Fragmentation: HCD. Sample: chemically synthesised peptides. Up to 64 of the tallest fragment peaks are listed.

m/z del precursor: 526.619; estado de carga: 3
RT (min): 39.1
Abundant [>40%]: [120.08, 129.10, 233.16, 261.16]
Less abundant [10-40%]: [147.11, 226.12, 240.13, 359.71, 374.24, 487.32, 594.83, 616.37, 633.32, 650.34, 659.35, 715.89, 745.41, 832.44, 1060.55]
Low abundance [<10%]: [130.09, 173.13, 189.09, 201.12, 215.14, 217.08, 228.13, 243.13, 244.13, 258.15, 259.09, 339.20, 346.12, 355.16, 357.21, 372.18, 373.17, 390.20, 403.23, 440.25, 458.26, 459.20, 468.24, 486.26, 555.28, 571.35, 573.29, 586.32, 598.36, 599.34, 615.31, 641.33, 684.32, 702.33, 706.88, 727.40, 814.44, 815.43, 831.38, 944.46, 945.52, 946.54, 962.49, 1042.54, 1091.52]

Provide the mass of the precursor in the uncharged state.
1576.835 Da [(m/z − 1.00728) × 3].

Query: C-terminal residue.
Lysine, symbol K.

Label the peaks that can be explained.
[(147.11, "y1"), (374.24, "y3"), (487.32, "y4"), (616.37, "y5"), (745.41, "y6"), (832.44, "y7"), (945.52, "y8"), (1060.55, "y9"), (594.83, "y10 2+"), (715.89, "y12 2+"), (261.16, "b2"), (390.20, "b3"), (633.32, "b5"), (962.49, "b8"), (1091.52, "b9"), (659.35, "b11 2+"), (129.10, "y1-H2O"), (130.09, "y1-NH3"), (244.13, "y2-NH3"), (357.21, "y3-NH3"), (598.36, "y5-H2O"), (599.34, "y5-NH3"), (727.40, "y6-H2O"), (814.44, "y7-H2O"), (1042.54, "y9-H2O"), (586.32, "y10-NH3 2+"), (706.88, "y12-H2O 2+"), (615.31, "b5-H2O"), (815.43, "b7-H2O"), (944.46, "b8-H2O"), (650.34, "b11-H2O 2+"), (233.16, "a2"), (173.13, "internal-IS-CO"), (189.09, "internal-SE-CO"), (201.12, "internal-IS"), (215.14, "internal-LE-CO"), (217.08, "internal-SE"), (228.13, "internal-LN"), (240.13, "internal-EK-H2O"), (243.13, "internal-LE"), (258.15, "internal-EK"), (259.09, "internal-EE"), (346.12, "internal-SEE"), (355.16, "internal-EKD-H2O"), (372.18, "internal-EEI"), (373.17, "internal-EKD"), (486.26, "internal-LEKD"), (120.08, "Imm-F")]

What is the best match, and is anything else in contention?
#1 FLEKDISEEILNK (99%)

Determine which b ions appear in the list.
b2, b3, b5, b8, b9 and b11.